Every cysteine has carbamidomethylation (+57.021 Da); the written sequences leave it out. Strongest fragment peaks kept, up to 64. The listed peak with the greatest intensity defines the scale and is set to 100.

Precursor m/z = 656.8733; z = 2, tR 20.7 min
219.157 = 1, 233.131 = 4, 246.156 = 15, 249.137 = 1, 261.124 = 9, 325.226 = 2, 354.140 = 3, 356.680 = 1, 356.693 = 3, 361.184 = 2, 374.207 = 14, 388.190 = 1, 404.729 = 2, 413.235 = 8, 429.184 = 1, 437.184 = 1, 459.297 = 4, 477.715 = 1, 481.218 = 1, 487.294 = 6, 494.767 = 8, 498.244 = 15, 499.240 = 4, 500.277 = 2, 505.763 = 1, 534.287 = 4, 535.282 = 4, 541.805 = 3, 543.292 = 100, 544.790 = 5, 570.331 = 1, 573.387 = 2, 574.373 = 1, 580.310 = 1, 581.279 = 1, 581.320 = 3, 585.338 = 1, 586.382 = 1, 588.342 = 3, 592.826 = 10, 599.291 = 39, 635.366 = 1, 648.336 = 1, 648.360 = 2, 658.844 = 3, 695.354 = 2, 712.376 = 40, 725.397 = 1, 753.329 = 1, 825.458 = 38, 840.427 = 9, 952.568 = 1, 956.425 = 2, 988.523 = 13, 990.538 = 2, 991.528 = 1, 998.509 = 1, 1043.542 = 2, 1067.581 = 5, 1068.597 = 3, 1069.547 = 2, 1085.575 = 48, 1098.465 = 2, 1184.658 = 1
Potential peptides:
* KVPYIITHDAR, 0.35
* KVPYILTHDAR, 0.30
* KVPYLLTHDAR, 0.30
Precursor neutral mass: 1311.732 Da
Fragment matches, taking the likeliest candidate: [(233.131, "PY-CO internal"), (246.156, "y2"), (261.124, "PY internal"), (325.226, "b3"), (354.140, "THD internal"), (356.693, "y6²⁺"), (361.184, "y3"), (374.207, "PYI internal"), (413.235, "y7²⁺"), (481.218, "y4-NH3"), (487.294, "PYII internal"), (494.767, "y8²⁺"), (498.244, "y4"), (543.292, "y9²⁺"), (581.279, "y5-H2O"), (588.342, "PYIIT internal"), (592.826, "y10²⁺"), (599.291, "y5"), (648.360, "precursor-NH3²⁺"), (695.354, "y6-NH3"), (712.376, "y6"), (725.397, "PYIITH internal"), (825.458, "y7"), (952.568, "b8"), (988.523, "y8"), (1067.581, "b9"), (1085.575, "y9"), (1184.658, "y10")]

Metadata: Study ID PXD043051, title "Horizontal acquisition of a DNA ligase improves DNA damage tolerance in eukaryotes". The sample analysed here came from Adineta vaga. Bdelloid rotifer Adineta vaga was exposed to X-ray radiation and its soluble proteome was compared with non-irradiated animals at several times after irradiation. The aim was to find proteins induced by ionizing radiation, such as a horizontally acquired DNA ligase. Experimental condition: material: whole animal soluble protein extract. Digestion of the proteins employed trypsin. Spectrometer: timsTOF Pro.